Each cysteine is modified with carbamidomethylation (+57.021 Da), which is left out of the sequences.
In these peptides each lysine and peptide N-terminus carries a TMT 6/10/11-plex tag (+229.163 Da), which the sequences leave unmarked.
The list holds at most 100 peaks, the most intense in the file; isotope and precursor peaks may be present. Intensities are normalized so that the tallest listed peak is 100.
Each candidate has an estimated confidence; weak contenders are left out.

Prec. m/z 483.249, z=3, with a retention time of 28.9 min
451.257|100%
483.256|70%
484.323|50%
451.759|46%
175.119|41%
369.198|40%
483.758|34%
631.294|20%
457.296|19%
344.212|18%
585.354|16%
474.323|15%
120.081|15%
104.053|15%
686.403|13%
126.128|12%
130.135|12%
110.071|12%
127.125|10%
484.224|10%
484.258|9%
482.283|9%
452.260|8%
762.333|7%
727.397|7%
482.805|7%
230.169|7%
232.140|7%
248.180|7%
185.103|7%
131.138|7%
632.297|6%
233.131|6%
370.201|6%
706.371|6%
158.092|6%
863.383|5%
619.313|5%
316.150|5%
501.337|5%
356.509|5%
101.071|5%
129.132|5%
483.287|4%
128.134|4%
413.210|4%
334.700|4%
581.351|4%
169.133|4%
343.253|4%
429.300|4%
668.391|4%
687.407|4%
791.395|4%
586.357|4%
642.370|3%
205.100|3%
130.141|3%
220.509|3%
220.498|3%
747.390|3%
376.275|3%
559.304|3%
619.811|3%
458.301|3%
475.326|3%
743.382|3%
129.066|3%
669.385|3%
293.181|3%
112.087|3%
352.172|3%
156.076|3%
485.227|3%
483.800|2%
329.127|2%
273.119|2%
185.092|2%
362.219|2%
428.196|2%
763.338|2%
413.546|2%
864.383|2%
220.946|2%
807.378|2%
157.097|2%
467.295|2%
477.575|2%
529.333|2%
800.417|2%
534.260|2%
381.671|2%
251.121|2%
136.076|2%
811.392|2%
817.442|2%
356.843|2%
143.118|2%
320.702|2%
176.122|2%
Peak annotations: 101.071 -> imm(Q), 104.053 -> imm(M), 110.071 -> imm(H), 112.087 -> imm(R-NH3), 120.081 -> imm(F), 126.128 -> reporter ion, 127.125 -> reporter ion, 128.134 -> reporter ion, 129.132 -> reporter ion, 130.135 -> reporter ion, 130.141 -> reporter ion, 131.138 -> reporter ion, 158.092 -> y1-NH3, 175.119 -> y1, 176.122 -> y1 M+1, 185.103 -> y3++, 230.169 -> whole tag, 232.140 -> y2, 316.150 -> y5++, 344.212 -> b1, 352.172 -> y3-NH3, 369.198 -> y3, 370.201 -> y3 M+1, 381.671 -> y6++, 429.300 -> a2, 457.296 -> b2, 458.301 -> b2 M+1, 477.575 -> precursor-NH3+++, 585.354 -> b3, 586.357 -> b3 M+1, 631.294 -> y5, 632.297 -> y5 M+1, 668.391 -> b4-H2O, 686.403 -> b4, 687.407 -> b4 M+1, 762.333 -> y6, 763.338 -> y6 M+1, 800.417 -> b5-NH3, 817.442 -> b5, 863.383 -> y7, 864.383 -> y7 M+1
Top candidate: NLQTMFDHGR
P(correct): 0.99
PTMs: only the fixed ones
Molecular formula: C59[13C]4H99N18[15N]O18S
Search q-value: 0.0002
Stretches of unproven order: F6-D7

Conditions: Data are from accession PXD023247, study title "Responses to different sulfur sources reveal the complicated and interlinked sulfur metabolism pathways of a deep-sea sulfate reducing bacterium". The sample derives from Oceanidesulfovibrio marinus. Sample details: run type: fraction series; strain: CS1; material: cells. Proteins were subjected to digestion with trypsin. The spectra come from Q Exactive Plus, and fragmentation was by HCD.